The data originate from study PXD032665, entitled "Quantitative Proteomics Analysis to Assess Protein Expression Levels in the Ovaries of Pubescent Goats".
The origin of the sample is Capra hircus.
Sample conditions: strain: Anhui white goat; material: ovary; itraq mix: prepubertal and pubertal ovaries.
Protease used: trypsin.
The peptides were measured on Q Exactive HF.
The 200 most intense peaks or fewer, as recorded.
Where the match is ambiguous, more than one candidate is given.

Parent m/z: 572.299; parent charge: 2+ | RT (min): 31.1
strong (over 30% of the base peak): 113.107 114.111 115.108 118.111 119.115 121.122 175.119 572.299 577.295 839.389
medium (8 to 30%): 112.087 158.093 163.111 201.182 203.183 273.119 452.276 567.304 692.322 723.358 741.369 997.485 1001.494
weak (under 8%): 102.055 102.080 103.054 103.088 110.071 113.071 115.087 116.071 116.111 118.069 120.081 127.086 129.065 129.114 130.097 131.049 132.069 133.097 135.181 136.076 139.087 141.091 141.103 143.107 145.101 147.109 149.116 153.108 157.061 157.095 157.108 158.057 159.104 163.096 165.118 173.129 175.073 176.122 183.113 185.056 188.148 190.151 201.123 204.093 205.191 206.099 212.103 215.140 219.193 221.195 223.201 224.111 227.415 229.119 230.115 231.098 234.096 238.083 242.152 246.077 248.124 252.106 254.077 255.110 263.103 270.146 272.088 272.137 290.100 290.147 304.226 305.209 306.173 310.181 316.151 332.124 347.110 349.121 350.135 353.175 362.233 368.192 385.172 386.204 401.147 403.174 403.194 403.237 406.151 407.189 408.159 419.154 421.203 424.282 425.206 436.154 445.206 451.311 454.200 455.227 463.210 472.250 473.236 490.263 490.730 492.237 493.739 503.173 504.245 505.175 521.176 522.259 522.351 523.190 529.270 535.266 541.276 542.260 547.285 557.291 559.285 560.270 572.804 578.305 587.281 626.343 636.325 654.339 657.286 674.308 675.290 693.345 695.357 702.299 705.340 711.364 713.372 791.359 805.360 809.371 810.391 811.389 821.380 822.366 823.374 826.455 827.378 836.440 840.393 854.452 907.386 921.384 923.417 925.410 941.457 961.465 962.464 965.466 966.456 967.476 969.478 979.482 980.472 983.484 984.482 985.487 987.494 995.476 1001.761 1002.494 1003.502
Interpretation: [iTRAQ8plex]-FDSSLDR [near certain]
PTMs: an iTRAQ 8-plex tag on the N-terminus; Formula: C42[13C]7H78N13[15N]O17; Calculated mass: 1142.5875 Da; Bonds covered: 6 of 6; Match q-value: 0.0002; Residues whose order the peaks leave open: none
Annotated peaks: y1 175.119, y2 290.147, y4 490.263, y5 577.295, y6 692.322, b1 452.276, b2 567.304, b3 654.339, b4 741.369, b5 854.452, b6 969.478, y1-H2O 157.108, y1-NH3 158.093, y2-H2O 272.137, y2-NH3 273.119, y3-NH3 386.204, y4-H2O 472.250, y4-NH3 473.236, y5-H2O 559.285, y5-NH3 560.270, y6-H2O 674.308, y6-NH3 675.290, b3-H2O 636.325, b4-H2O 723.358, b5-H2O 836.440, a1 424.282, a3 626.343, precursor(2+) 572.299, int SS-H2O 157.061, int SL-CO 173.129, int SS 175.073, int SL-H2O 183.113, int SL 201.123, int LD 229.119, int DSS-H2O 272.088, int DSS 290.100, int SLD 316.151, Imm-R-NH3 112.087, Imm-R 129.114, reporter 113.107, reporter 114.111, reporter 115.108, reporter 116.111, reporter 118.111, reporter 119.115, reporter 121.122, y1 isotope 176.122, precursor(2+) isotope 572.804